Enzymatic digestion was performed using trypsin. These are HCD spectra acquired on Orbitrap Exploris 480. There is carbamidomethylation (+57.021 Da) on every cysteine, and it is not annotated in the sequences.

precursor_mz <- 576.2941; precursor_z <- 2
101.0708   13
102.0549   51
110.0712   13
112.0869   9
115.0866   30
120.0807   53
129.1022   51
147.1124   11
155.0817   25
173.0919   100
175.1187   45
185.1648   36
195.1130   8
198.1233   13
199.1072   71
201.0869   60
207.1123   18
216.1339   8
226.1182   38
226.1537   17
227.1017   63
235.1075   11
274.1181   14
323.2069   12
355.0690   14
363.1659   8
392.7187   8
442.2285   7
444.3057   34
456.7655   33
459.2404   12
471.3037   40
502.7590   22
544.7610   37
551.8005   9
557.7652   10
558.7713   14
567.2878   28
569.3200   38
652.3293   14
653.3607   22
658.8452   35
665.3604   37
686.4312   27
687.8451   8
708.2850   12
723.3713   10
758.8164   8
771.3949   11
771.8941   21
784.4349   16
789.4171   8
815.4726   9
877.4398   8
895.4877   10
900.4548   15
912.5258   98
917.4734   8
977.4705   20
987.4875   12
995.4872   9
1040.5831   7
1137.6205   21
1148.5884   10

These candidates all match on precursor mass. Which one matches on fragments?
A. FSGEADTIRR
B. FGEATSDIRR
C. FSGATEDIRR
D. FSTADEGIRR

Result: C, FSGATEDIRR. The matched b and y ions number 8 for A, 5 for B, 10 for C and 8 for D.

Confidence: 99%
Explained peaks:
* 120.0807 = imm F
* 102.0549 = imm E
* 175.1187 = y1+
* 444.3057 = y3+
* 567.2878 = parent-H2O++
* 502.7590 = y9++
* 977.4705 = b9+
* 207.1123 = a2+
* 900.4548 = y8-NH3+
* 274.1181 = b3-H2O+
* 708.2850 = b7+
* 459.2404 = y8++
* 987.4875 = y9-NH3+
* 235.1075 = b2+
* 112.0869 = imm R-NH3
* 789.4171 = y6+
* 363.1659 = b4+
* 917.4734 = y8+